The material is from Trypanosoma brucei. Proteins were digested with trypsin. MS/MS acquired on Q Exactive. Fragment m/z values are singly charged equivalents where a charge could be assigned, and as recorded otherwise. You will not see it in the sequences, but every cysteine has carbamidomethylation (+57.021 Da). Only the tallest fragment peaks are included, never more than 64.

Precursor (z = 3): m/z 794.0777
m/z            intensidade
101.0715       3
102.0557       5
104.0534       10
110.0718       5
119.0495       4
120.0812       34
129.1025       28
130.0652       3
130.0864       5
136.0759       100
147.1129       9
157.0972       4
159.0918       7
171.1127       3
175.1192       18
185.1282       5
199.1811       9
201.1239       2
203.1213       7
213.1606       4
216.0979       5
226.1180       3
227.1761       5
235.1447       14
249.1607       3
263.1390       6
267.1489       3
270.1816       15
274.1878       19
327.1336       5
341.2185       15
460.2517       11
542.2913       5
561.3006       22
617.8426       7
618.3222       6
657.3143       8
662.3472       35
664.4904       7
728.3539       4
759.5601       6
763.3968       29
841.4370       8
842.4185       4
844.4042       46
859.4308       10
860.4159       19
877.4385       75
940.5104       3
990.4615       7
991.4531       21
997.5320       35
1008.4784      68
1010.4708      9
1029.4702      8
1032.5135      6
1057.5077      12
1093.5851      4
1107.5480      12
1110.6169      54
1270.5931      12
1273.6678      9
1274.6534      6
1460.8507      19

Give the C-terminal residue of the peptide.
Arginine, written R.

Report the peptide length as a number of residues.
A total of 22 residues.

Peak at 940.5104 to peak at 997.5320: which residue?
The gap is 57.0216, which matches glycine (G), residue mass 57.0215.

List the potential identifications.
GVIALDKNEGIYVMNTTTGEVR
Posterior probability: 99%

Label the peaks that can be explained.
ion	m/z
imm. E	102.0557
imm. M	104.0534
a2+	129.1025
imm. Y	136.0759
b2+	157.0972
int GI	171.1127
y1+	175.1192
int IA	185.1282
int VI	213.1606
int NT	216.0979
int YV-CO	235.1447
int YV	263.1390
b3+	270.1816
y2+	274.1878
b4+	341.2185
y4+	460.2517
y5+	561.3006
y6+	662.3472
y7+	763.3968
y8-H2O+	859.4308
y8-NH3+	860.4159
y8+	877.4385
b9+	940.5104
y9-H2O+	990.4615
y9-NH3+	991.4531
b10+	997.5320
y9+	1008.4784
b11-NH3+	1093.5851
y10+	1107.5480
b11+	1110.6169